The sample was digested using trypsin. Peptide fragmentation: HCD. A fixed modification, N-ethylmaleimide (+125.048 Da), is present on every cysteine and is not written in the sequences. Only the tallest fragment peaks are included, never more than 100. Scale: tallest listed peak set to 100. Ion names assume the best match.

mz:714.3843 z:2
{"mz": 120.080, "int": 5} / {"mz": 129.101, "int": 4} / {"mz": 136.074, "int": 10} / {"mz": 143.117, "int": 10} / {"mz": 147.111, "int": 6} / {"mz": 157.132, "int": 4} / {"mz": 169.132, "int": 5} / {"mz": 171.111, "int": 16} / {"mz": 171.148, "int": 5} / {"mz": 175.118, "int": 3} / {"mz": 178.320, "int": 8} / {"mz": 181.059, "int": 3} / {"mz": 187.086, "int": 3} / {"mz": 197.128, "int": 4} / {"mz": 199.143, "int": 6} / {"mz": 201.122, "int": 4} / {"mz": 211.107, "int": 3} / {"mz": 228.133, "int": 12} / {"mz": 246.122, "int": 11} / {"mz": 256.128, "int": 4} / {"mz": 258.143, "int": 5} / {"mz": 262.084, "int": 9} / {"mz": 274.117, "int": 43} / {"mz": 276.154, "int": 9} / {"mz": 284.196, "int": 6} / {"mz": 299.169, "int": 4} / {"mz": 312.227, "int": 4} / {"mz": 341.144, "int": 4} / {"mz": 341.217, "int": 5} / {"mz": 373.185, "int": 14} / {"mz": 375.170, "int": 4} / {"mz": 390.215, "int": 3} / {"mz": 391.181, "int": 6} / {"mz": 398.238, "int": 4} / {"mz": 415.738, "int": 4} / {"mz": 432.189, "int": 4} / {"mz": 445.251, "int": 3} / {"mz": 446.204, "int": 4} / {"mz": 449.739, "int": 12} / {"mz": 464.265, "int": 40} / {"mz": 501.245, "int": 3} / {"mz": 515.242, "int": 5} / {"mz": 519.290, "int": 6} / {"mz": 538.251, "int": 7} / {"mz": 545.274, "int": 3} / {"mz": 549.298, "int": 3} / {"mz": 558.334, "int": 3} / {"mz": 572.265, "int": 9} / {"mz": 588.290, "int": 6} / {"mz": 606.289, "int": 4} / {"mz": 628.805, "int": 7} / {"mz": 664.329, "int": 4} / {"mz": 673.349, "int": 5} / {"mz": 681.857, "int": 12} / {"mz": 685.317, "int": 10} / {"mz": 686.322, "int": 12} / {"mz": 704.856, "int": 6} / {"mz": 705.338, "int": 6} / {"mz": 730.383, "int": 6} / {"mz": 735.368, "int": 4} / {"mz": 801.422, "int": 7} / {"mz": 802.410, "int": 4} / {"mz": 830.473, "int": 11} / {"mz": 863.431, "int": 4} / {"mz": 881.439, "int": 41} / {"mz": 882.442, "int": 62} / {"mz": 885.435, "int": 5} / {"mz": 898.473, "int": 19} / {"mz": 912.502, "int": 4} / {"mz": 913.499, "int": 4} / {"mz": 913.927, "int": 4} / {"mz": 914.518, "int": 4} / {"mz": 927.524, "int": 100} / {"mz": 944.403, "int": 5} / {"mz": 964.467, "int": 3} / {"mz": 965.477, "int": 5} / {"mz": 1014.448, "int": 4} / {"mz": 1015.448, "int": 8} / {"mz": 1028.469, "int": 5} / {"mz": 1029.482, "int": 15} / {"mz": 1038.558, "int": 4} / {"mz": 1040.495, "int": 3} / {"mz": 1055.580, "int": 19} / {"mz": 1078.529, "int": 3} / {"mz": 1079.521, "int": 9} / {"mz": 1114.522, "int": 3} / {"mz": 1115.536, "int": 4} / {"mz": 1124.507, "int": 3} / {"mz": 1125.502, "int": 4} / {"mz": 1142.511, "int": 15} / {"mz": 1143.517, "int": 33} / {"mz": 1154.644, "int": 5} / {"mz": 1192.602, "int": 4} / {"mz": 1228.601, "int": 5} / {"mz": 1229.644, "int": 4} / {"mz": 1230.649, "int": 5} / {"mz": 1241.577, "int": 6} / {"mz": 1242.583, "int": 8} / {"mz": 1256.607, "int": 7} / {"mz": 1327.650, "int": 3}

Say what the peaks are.
927.52 -> y9, 274.12 -> b2, 464.27 -> y9^2, 1055.58 -> y10, 373.19 -> b3, 246.12 -> a2, 830.47 -> y8, 519.29 -> y10-18^2, 1154.64 -> y11, 415.74 -> y8^2, 1038.56 -> y10-17, 501.25 -> b4, 175.12 -> y1, 549.30 -> y5

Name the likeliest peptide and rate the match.
SWVQPPLASSLSR (99%)

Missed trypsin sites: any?
None.

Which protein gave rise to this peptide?
Uncharacterized protein (AAT19DRAFT_15753, A0A2T0A4V2, Rhodotorula toruloides), residues 336 to 348 (other genes whose proteins hold it: 2).